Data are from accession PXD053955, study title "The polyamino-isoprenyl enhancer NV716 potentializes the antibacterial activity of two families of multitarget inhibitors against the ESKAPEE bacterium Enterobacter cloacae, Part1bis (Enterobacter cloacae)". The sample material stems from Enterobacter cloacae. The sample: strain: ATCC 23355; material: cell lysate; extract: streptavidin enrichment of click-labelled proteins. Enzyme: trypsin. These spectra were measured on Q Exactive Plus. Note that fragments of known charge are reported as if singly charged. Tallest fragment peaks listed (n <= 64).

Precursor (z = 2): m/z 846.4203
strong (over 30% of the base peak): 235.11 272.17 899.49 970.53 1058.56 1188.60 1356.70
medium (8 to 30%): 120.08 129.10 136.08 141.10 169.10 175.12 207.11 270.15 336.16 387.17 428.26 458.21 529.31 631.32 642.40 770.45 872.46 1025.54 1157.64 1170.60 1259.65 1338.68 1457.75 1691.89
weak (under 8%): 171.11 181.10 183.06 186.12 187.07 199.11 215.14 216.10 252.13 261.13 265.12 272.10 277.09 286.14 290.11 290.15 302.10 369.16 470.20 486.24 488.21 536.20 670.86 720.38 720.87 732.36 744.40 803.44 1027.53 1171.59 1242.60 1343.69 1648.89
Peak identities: y1 = 175.12, y2 = 272.17, y4 = 428.26, y5 = 529.31, y6 = 642.40, y7 = 770.45, y8 = 899.49, y9 = 970.53, y10 = 1188.60, y11 = 1259.65, y12 = 1356.70, y13 = 1457.75, b2 = 235.11, b3 = 336.16, y10-18 = 1170.60, y12-18 = 1338.68, y13-18(2+) = 720.38, b5-18 = 486.24, a2 = 207.11, int(PA-28) = 141.10, int(PA) = 169.10, int(TP-28) = 171.11, int(TP-18) = 181.10, int(TP) = 199.11, int(IT) = 215.14, int(TPA-18) = 252.13, int(YT) = 265.12, int(TPA) = 270.15, int(AW(diox)) = 290.11, int(PAW(diox)) = 387.17, imm Y = 136.08, y13-18(2+) M+1 = 720.87
Peptide call: AYTPAW(diox)AEQITGVPR
Est. probability: 90%
Molecular formula: C76H114N20O24
Precursor error: -3.2 ppm
Observed mass: 1690.826 Da